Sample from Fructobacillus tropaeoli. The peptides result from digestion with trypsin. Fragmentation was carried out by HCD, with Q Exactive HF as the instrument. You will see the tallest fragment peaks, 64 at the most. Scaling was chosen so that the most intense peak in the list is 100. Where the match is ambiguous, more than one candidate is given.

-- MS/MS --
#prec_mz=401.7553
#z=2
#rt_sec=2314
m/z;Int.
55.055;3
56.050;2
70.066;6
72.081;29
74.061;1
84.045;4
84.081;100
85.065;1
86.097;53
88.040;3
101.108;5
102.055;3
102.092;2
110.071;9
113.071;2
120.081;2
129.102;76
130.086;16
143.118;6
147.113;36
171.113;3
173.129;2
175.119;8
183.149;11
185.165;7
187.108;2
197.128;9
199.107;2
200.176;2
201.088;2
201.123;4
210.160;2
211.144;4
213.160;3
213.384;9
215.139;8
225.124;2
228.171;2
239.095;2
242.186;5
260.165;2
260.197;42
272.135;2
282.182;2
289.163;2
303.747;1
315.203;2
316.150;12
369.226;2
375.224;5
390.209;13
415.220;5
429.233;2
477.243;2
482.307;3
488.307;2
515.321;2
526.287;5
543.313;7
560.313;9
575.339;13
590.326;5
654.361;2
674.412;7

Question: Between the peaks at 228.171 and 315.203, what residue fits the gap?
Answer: It works out to 87.032, which fits serine (S) (residue mass 87.032).

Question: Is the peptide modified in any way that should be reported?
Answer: None to report.

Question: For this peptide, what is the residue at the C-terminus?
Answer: Lysine, written K.

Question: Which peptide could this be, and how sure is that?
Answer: KVSLDIK - 99%

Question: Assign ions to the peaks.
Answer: 147.11 = y(1); 260.20 = y(2); 375.22 = y(3); 488.31 = y(4); 575.34 = y(5); 674.41 = y(6); 228.17 = b(2); 315.20 = b(3); 543.31 = b(5); 129.10 = y(1)-H2O; 130.09 = y(1)-NH3; 242.19 = y(2)-H2O; 210.16 = b(2)-H2O; 211.14 = b(2)-NH3; 526.29 = b(5)-NH3; 101.11 = a(1); 200.18 = a(2); 515.32 = a(5); 316.15 = int SLD; 415.22 = int VSLD; 429.23 = int SLDI; 72.08 = immonium V; 84.08 = immonium K-NH3; 86.10 = immonium L/I; 88.04 = immonium D

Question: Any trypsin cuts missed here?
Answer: missed=1; after K1.

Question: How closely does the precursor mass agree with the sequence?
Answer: The m/z calculates to 401.7553, so the error is +0.1 ppm.

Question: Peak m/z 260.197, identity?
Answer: At m/z 260.197 the ion is y(2), which denotes the last 2 residues (IK), charge 1+.

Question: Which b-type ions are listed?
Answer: b2, b3 and b5.